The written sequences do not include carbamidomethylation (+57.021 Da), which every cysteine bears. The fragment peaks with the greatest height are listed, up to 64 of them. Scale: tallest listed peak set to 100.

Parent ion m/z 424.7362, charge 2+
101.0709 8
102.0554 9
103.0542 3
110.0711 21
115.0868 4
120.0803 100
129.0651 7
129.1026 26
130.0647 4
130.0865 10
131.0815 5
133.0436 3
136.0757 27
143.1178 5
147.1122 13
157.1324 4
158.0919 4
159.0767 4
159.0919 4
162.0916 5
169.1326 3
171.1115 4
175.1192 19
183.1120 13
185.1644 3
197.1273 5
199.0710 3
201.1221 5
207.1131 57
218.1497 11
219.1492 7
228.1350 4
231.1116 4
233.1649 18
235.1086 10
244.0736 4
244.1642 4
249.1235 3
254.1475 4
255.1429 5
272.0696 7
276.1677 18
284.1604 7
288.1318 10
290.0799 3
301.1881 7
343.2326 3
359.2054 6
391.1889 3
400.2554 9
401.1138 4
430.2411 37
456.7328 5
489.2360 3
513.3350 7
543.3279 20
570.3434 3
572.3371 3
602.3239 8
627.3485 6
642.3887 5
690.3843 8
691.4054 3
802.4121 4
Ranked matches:
- ASFIASPR, high, 99%
Modifications: none; Protein match: Zinc finger CCCH domain-containing protein 33 (ZFN1, Q8GXX7); Position in protein: 179-186; Species: Arabidopsis thaliana; Neutral mass: 847.458 Da; Stretches of unproven order: A1-S2, S6-P7
Peak annotations: 120.08 (Imm-F), 131.08 (a2), 158.09 (y1-NH3), 159.08 (b2), 175.12 (y1), 207.11 (y4-NH3^2+), 235.11 (int SF), 255.14 (y2-NH3), 288.13 (b3-H2O), 359.21 (y3), 430.24 (y4), 543.33 (y5)

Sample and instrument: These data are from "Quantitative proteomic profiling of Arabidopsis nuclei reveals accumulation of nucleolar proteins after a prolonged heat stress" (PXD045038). The analysed material came from Arabidopsis thaliana. The sample: strain: Col-0; material: seedling nuclei; time: 15-day-old seedlings; medium: MS medium with 1% sucrose; extract: nuclear protein extract. The digestion used trypsin. What were the spectra measured on? Q Exactive Plus.